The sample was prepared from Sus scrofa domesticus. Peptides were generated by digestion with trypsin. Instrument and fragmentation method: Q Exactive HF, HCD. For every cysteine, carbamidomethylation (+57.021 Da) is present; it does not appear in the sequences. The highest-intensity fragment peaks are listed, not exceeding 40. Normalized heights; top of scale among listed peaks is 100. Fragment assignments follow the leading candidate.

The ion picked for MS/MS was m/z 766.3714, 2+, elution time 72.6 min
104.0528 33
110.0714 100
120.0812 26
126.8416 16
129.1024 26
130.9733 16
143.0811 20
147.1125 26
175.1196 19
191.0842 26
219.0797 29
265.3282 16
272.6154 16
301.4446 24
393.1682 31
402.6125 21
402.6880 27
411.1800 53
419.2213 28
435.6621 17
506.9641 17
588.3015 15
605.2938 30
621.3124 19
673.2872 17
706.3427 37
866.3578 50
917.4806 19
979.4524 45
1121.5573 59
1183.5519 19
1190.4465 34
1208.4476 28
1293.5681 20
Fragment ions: 147.1125 (y1) | 1121.5573 (y10) | 411.1800 (b3) | 621.3124 (b5) | 1183.5519 (b10) | 129.1024 (y1-H2O) | 393.1682 (b3-H2O) | 104.0528 (imm. M) | 110.0714 (imm. H) | 120.0812 (imm. F)
Match: CLHPLANETFMAK
P(correct): 90%
Precursor error: -2.6 ppm
Share of listed intensity explained: 40%
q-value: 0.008
Measured neutral mass: 1530.728 Da
Order taken from the database: C1-H3, P4-L5, A6-F10, M11-A12